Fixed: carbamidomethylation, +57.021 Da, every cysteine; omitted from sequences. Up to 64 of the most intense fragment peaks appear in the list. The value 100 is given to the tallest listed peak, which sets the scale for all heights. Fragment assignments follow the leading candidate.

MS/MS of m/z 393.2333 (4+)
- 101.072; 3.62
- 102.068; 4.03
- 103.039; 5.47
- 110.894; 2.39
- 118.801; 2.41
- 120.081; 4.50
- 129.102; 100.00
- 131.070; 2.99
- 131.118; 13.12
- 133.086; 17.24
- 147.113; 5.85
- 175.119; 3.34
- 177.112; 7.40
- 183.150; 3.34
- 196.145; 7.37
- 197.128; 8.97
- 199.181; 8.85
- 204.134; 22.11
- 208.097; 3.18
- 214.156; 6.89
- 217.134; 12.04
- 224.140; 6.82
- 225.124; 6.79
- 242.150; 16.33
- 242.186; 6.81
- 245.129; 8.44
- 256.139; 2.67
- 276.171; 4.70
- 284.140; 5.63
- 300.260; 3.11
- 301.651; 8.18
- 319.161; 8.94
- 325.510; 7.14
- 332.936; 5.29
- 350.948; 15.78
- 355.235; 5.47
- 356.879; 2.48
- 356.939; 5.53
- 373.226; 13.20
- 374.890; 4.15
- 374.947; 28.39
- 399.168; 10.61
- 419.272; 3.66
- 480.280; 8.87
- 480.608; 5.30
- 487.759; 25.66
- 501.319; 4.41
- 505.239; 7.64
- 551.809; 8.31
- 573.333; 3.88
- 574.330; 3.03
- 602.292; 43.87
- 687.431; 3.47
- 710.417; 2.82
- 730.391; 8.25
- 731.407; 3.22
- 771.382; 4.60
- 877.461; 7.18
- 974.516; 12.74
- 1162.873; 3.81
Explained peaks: 147.113 is y1 +K | 204.134 is y2 +G | 319.161 is y3 +D | 505.239 is y4 +W | 602.292 is y5 +P | 301.651 is y5^2 | 730.391 is y6 +K | 877.461 is y7 +F | 974.516 is y8 +P | 487.759 is y8^2 | 325.510 is y8^3 | 551.809 is y9^2 +K | 242.150 is b2 +LQ | 355.235 is b3 +L | 129.102 is y1-18 | 224.140 is b2-18 | 225.124 is b2-17 | 214.156 is a2 | 373.226 is internal-KPF | 399.168 is internal-PWD | 501.319 is internal-KPFK | 771.382 is internal-PFKPWD | 101.072 is immonium Q | 120.081 is immonium F
Candidate: LQLLKPFKPWDGK (almost certain, 99%)
Mods: none
Precursor error: -2.4 ppm
Cleavages seen: 11 of 12
Taxon: Saccharomyces cerevisiae
Measured neutral mass: 1568.904 Da
Residues whose order the peaks leave open: L1-Q2

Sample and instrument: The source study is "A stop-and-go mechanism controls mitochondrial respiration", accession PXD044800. In terms of species, the sample is from Saccharomyces cerevisiae. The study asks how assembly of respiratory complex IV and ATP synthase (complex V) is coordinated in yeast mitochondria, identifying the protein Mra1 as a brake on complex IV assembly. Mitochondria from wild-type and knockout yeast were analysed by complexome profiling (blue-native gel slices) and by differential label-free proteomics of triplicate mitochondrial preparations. Recorded for this sample: material: mitochondria. Proteolytic enzyme: trypsin. Acquisition was done on Orbitrap Exploris 480.